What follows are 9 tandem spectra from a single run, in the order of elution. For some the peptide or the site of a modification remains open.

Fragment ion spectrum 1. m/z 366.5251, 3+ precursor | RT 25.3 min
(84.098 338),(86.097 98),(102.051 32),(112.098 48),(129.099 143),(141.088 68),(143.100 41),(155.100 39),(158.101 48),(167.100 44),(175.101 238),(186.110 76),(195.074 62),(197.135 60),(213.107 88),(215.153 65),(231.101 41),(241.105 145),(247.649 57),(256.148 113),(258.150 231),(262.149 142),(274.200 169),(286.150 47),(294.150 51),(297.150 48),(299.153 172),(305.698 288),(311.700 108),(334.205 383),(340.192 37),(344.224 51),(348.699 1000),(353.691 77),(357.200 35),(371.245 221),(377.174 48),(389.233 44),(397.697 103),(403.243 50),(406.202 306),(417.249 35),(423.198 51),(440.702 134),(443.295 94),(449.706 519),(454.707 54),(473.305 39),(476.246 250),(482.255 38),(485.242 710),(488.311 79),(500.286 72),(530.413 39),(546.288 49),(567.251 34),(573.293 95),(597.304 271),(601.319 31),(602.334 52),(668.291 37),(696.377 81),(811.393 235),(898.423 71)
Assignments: [(597.304, "y4"), (299.153, "y4 2+"), (696.377, "y5"), (348.699, "y5 2+"), (811.393, "y6"), (406.202, "y6 2+"), (898.423, "y7"), (485.242, "y8 2+"), (397.697, "y6-NH3 2+")]
Proposed sequence: KASDVH[+57.0215]EVR
P(correct): 40%
Runners-up: KASDVHE[+57.0215]VR [10%]
Localization is not certain.
Precursor neutral mass: 1096.553 Da

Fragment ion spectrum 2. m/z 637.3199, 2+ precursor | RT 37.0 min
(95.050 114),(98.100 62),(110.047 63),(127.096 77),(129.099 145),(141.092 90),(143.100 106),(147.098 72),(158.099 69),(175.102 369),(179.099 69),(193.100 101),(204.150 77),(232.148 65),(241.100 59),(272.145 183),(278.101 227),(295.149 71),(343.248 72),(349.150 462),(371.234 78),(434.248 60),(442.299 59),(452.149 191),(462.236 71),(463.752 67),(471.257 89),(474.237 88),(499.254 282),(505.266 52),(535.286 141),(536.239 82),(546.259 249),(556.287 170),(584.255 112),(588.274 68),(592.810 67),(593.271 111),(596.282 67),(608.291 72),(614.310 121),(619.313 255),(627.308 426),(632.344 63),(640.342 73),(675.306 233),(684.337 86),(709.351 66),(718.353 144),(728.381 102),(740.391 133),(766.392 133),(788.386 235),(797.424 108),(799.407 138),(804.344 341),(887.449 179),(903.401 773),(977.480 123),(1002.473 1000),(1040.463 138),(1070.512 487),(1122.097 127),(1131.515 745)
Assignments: [(546.259, "y5"), (675.306, "y6"), (804.344, "y7"), (903.401, "y8"), (1002.473, "y9"), (1131.515, "y10"), (371.234, "b3"), (728.381, "b6"), (799.407, "b7")]
Proposed sequence: K[+14.0157]EVVEEAENGR
P(correct): 85%
Elemental formula: C52H88N16O21; Mass error: -4.5 ppm; From protein: Prothymosin alpha (PTMA, P06454); Position in protein: 21-31; Precursor neutral mass: 1272.625 Da

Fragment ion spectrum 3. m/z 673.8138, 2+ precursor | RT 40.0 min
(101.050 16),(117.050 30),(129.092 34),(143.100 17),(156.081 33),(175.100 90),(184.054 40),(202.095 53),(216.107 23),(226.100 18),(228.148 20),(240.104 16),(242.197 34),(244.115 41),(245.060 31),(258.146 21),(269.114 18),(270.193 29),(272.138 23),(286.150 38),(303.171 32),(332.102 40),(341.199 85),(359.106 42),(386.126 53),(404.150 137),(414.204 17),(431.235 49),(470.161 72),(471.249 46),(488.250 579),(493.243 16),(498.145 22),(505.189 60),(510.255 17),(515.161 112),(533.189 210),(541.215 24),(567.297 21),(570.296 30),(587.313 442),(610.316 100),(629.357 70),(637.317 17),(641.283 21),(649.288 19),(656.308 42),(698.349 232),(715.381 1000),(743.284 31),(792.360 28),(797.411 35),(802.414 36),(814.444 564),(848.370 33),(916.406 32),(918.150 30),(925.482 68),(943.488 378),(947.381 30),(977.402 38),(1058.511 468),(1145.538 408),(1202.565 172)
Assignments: no assignments
Proposed sequence: no reliable match
Precursor neutral mass: 1345.613 Da

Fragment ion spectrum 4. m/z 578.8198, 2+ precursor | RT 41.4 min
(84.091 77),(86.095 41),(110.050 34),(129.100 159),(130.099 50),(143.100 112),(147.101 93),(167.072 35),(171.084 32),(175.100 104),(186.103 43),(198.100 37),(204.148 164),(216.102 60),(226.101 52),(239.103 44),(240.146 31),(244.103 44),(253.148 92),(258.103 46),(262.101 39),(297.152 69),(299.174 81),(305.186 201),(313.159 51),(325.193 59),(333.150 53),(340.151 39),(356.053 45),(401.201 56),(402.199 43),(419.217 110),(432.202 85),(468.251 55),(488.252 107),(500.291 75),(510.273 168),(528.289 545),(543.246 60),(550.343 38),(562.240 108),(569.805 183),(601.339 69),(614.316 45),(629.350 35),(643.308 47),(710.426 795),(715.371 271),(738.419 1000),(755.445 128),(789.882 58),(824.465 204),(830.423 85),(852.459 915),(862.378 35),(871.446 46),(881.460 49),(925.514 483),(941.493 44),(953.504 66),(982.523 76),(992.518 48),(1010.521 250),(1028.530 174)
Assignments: [(305.186, "y3"), (419.217, "y4"), (629.350, "y6"), (830.423, "y9"), (528.289, "b5"), (738.419, "b7"), (852.459, "b8"), (953.504, "b9"), (1010.521, "b10"), (129.100, "y1-H2O"), (401.201, "y4-H2O"), (402.199, "y4-NH3"), (510.273, "b5-H2O"), (468.251, "b9-H2O 2+"), (992.518, "b10-H2O"), (500.291, "a5"), (710.426, "a7"), (824.465, "a8"), (925.514, "a9"), (569.805, "precursor-H2O 2+"), (86.095, "imm. L/I")]
Proposed sequence: [+57.0215]-LRGGSPLNTGK
P(correct): 50%
Precursor neutral mass: 1155.625 Da

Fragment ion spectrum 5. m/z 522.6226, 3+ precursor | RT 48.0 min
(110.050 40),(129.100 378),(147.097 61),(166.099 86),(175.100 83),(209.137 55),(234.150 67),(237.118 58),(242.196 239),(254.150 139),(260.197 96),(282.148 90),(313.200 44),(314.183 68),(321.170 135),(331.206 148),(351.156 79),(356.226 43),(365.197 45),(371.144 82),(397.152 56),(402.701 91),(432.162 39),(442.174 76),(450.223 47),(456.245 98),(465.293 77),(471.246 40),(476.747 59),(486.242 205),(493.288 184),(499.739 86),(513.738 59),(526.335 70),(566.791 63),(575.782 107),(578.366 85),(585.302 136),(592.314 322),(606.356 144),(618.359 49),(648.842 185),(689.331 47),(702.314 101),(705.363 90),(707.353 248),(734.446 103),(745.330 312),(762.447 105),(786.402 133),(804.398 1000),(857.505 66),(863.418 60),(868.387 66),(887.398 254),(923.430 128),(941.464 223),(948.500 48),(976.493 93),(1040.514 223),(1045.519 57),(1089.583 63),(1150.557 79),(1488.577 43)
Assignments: [(321.170, "y3"), (592.314, "y6"), (707.353, "y7"), (804.398, "y8"), (402.701, "y8 2+"), (941.464, "y9"), (471.246, "y9 2+"), (1040.514, "y10"), (648.842, "y12 2+"), (526.335, "b4"), (313.200, "b5 2+"), (762.447, "b6"), (689.331, "y7-H2O"), (786.402, "y8-H2O"), (923.430, "y9-H2O"), (1150.557, "y11-H2O"), (575.782, "y11-H2O 2+"), (129.100, "a1"), (356.226, "internal KQV")]
Proposed sequence: [+57.0215]-VLKQVHPDTGISSK
P(correct): 35%
Precursor neutral mass: 1564.846 Da

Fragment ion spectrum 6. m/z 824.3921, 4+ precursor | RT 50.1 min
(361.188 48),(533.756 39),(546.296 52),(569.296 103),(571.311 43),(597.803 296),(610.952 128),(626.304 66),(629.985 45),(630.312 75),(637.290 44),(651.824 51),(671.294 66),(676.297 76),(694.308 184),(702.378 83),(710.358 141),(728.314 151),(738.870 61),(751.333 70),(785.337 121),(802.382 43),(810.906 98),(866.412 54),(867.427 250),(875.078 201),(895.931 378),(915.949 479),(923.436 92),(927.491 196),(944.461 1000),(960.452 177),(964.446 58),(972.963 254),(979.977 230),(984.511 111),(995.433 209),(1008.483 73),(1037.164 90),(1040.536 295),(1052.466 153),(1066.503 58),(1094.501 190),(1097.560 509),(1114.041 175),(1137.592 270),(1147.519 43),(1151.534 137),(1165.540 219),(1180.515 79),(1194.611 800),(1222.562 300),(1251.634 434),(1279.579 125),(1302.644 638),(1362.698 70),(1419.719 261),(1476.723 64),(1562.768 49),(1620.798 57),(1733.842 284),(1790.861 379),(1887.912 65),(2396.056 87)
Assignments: no assignments
Proposed sequence: no reliable match
Precursor neutral mass: 3293.539 Da

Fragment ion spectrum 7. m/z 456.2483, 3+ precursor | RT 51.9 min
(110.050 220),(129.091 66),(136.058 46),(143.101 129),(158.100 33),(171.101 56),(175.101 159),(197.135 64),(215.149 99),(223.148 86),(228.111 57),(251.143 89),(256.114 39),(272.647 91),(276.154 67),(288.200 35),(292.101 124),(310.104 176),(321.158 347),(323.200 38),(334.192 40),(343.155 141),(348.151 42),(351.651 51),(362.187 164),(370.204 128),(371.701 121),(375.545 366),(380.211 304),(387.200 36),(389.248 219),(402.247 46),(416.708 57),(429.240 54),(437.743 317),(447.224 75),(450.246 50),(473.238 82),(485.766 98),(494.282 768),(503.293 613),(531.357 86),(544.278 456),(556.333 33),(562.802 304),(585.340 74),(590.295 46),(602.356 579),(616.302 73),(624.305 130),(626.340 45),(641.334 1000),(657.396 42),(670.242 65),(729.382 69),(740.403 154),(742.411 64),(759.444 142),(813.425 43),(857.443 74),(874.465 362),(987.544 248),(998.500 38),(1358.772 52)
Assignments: [(389.248, "y3"), (531.357, "y4"), (323.200, "y5 2+"), (759.444, "y6"), (874.465, "y7"), (437.743, "y7 2+"), (987.544, "y8"), (494.282, "y8 2+"), (562.802, "y9 2+"), (742.411, "y6-NH3"), (857.443, "y7-NH3"), (485.766, "y8-NH3 2+"), (362.187, "b3-H2O"), (590.295, "b5-H2O"), (450.246, "precursor-H2O 3+")]
Proposed sequence: ELHLDNNK[+14.0157]LTR
P(correct): 90%
Elemental formula: C58H99N19O19; Mass error: -9.8 ppm; From protein: Decorin (DCN, P07585); Position in protein: 273-283; Precursor neutral mass: 1365.723 Da

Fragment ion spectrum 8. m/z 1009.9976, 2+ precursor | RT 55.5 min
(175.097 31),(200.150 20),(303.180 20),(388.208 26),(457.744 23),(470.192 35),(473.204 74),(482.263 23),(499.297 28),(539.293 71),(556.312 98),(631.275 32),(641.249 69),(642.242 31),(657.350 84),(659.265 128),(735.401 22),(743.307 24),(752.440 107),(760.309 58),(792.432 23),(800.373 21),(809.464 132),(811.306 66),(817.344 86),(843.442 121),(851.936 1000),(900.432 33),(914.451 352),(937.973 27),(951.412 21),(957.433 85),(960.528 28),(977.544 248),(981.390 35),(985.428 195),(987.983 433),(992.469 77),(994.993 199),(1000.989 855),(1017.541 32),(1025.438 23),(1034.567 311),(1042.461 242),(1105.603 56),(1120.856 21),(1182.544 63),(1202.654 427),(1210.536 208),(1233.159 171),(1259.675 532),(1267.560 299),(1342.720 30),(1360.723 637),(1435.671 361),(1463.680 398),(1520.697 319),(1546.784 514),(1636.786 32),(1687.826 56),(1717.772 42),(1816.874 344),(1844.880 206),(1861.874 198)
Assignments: [(303.180, "y3"), (499.297, "y5"), (556.312, "y6"), (752.440, "y8"), (809.464, "y9"), (977.544, "y11"), (1034.567, "y12"), (1105.603, "y13"), (1202.654, "y14"), (1259.675, "y15"), (1360.723, "y16"), (1546.784, "y18"), (851.936, "y19 2+"), (937.973, "y21 2+"), (473.204, "b4"), (659.265, "b6"), (760.309, "b7"), (817.344, "b8"), (985.428, "b10"), (1042.461, "b11"), (1210.536, "b13"), (1267.560, "b14"), (1463.680, "b16"), (1520.697, "b17"), (1844.880, "b21"), (482.263, "y5-NH3"), (539.293, "y6-NH3"), (735.401, "y8-NH3"), (792.432, "y9-NH3"), (960.528, "y11-NH3"), (1017.541, "y12-NH3"), (1342.720, "y16-H2O"), (843.442, "y19-NH3 2+"), (642.242, "b6-NH3"), (800.373, "b18-H2O 2+"), (631.275, "a6"), (957.433, "a10"), (1182.544, "a13"), (1816.874, "a21"), (1000.989, "precursor-H2O 2+")]
Proposed sequence: [+57.0215]-SGDRGETGPAGPAGPVGPVGAR
P(correct): 70%
Precursor neutral mass: 2017.981 Da

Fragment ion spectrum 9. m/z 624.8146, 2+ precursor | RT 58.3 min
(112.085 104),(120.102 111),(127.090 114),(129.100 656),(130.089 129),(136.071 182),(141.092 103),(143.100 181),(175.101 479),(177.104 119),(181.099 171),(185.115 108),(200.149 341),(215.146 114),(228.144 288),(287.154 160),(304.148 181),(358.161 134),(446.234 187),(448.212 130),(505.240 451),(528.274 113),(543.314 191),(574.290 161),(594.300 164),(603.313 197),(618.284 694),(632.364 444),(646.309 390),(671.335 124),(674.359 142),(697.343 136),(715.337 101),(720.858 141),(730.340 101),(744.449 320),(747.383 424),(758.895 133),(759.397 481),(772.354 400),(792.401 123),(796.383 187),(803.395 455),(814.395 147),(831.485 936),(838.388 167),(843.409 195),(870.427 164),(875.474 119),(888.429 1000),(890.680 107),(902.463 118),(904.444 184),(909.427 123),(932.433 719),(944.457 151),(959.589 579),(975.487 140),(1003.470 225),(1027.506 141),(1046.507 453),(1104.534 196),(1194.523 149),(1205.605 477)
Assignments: [(446.234, "y4"), (646.309, "y6"), (759.397, "y7"), (888.429, "y8"), (603.313, "b4"), (674.359, "b5"), (803.395, "b6"), (932.433, "b7"), (1003.470, "b8"), (228.144, "y2-H2O"), (870.427, "y8-H2O"), (1027.506, "y9-NH3"), (177.104, "a1"), (904.444, "a7"), (112.085, "imm. R-NH3")]
Proposed sequence: [+57.0215]-FRELAEEAAR
P(correct): 60%
Precursor neutral mass: 1247.615 Da

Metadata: The sample was obtained from Homo sapiens. Conditions of this sample: material: skin tissue, formalin-fixed paraffin-embedded, laser-capture microdissected; clinical group: cutaneous squamous cell carcinoma tumor. Proteins were cut into peptides with trypsin. Tandem mass spectra were obtained on LTQ Orbitrap.